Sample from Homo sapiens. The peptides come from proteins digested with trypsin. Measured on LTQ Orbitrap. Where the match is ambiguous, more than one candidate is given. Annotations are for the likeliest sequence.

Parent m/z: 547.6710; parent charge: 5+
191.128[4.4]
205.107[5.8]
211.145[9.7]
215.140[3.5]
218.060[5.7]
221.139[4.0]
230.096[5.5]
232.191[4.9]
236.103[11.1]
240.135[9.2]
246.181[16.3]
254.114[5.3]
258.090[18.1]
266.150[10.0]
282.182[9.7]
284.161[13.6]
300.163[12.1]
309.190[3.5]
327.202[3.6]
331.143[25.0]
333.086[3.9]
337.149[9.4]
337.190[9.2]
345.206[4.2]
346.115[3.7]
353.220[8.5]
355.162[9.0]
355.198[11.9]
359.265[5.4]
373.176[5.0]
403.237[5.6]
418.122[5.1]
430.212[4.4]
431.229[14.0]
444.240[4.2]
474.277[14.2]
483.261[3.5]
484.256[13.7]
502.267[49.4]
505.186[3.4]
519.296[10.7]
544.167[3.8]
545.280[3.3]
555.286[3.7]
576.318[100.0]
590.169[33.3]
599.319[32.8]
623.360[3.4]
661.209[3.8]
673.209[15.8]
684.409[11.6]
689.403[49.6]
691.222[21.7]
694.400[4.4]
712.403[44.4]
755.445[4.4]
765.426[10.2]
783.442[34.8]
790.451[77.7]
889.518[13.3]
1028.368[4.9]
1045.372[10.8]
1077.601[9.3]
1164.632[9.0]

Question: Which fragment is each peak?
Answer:
int PL: 211.15
int TL: 215.14
int C[+57.0215]G: 218.06
int PC[+57.0215]-CO: 230.10
y2: 246.18
int PC[+57.0215]: 258.09
int PSV-H2O: 266.15
int PLA: 282.18
int PSV: 284.16
a4: 327.20
int LGC[+57.0215]: 331.14
int C[+57.0215]GD: 333.09
b4-H2O: 337.19
y6++: 345.21
b4: 355.20
y3: 359.27
int PC[+57.0215]C[+57.0215]: 418.12
int GC[+57.0215]LV: 430.21
int PSVF: 431.23
b5-H2O: 484.26
b5: 502.27
y4: 519.30
y5: 576.32
int PC[+57.0215]C[+57.0215]GD: 590.17
b6: 599.32
a7: 684.41
y6: 689.40
int PC[+57.0215]C[+57.0215]GDT: 691.22
b7-H2O: 694.40
b7: 712.40
a8: 755.45
b8-H2O: 765.43
b8: 783.44
y7: 790.45
y8: 889.52
y10: 1077.60
y11: 1164.63

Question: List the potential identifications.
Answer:
1. APSVFPLAPC[+57.0215]C[+57.0215]GDTPSSTVTLGC[+57.0215]LVK: 99%

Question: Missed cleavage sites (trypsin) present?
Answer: None.

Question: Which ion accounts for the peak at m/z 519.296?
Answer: mz=519.296; ion=y4; description=the last 4 residues (CLVK), charge 1+

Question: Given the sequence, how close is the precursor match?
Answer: Error +0.4 ppm vs. calculated m/z 547.6708.

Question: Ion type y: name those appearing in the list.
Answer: y2, y3, y4, y5, y6, y7, y8, y10 and y11.